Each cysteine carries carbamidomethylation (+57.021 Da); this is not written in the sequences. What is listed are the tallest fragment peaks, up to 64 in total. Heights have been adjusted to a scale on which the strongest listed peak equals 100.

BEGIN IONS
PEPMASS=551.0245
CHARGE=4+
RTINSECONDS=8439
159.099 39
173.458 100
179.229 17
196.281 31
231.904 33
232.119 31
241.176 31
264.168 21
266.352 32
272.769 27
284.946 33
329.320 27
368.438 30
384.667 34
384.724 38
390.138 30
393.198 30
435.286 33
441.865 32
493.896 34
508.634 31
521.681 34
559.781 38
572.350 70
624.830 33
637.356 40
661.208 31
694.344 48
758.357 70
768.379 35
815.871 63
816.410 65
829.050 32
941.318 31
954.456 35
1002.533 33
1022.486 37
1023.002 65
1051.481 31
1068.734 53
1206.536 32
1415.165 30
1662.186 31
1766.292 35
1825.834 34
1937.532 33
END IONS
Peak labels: 159.10 z1 | 637.36 z5 | 768.38 z6 | 954.46 z8 | 758.36 z12++ | 815.87 z13++ | 572.35 c5 | 816.41 c7 | 624.83 c10++ | 1022.49 c17++
Proposed sequence: ITSPRDEWVFADMDLLHR
Confidence in the match: fairly high, 90%
Other candidates: none
Molecular formula: C98H149N27O29S
Monoisotopic mass: 2200.0735 Da
Precursor error: -2.1 ppm
Intensity explained: 28%
Bonds covered: 7 of 17
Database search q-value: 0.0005
Source protein: Pecanex-like protein 3 (Pcnx3, Q8VI59)
Protein's organism: Mus musculus
Measured neutral mass: 2200.069 Da

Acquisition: Species: Mus musculus. Sample details: run type: fraction series; strain: C57BL/6; material: hippocampus; extract: synaptosome fraction; treatment: DSSO cross-linking; fraction: SCX fraction 18. The proteins underwent trypsin digestion. Spectra were recorded on LTQ Orbitrap Elite using ETD fragmentation.